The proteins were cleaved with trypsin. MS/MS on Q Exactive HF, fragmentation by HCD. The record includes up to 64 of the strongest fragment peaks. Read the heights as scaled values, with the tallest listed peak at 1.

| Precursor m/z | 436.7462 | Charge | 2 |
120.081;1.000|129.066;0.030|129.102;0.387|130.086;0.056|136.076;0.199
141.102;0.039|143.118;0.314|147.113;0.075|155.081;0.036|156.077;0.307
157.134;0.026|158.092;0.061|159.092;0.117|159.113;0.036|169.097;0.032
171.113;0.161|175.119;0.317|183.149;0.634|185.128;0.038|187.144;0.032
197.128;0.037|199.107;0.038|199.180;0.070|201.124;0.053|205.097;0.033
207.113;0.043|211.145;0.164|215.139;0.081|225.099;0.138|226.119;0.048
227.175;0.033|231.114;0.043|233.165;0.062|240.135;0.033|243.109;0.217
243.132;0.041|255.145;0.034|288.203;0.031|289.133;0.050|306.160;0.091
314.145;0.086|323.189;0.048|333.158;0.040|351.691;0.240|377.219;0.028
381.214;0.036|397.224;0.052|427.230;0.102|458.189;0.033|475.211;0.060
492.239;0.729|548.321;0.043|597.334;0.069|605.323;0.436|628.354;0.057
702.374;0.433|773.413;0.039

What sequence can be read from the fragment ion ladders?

The 2+ precursor ion, m/z 436.7462, has neutral mass 871.478 Da.

y series, reading in from the C-terminus, initial value water plus a proton (19.018):
y1 175.119: +156.101 = R
y2 306.160: +131.041 = M
y3 492.239: +186.079 = W
y4 605.323: +113.084 = L/I
y5 702.374: +97.051 = P
y6 773.413: +71.039 = A
Whole peptide (MH+) minus the last y ion: 99.07 = V

It matches VAPLWMR, which is 871.474 Da by calculation. Telling L from I takes more than these masses.

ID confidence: 99%
Annotation: 143.118: a2, 158.092: y1-NH3, 159.092: immonium W, 171.113: b2, 175.119: y1, 289.133: y2-NH3, 306.160: y2, 351.691: y5 2+, 397.224: internal PLW, 475.211: y3-NH3, 492.239: y3, 605.323: y4, 702.374: y5, 773.413: y6